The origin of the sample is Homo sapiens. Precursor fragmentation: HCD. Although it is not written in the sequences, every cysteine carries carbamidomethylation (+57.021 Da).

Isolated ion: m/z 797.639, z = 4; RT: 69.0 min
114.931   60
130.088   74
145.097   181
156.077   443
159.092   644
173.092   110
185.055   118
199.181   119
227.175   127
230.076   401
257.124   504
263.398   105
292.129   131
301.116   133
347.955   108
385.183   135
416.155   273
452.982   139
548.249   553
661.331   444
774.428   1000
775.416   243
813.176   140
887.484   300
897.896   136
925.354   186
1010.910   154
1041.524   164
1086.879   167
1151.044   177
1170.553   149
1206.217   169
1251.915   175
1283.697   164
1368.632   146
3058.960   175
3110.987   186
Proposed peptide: NDWETTIENFHVVETLADNAIIIYQTH selected as M+1 (prob. 50%) or NDWETTIEN[+0.9840]FHVVETLADNAIIIYQTH (prob. 20%) or NDWETTIENFHVVETLADN[+0.9840]AIIIYQTH (prob. 20%)
From protein: Ceramide transfer protein (CERT1, Q9Y5P4); Measured neutral mass: 3186.527 Da (M+1 peak)
Peaks accounted for (best match): 156.077 y1; 159.092 imm(W); 199.181 int. II-CO; 227.175 int. II; 230.076 b2; 257.124 y2; 292.129 int. YQ; 301.116 int. ADN; 385.183 y3; 416.155 b3; 548.249 y4; 661.331 y5; 774.428 y6; 887.484 y7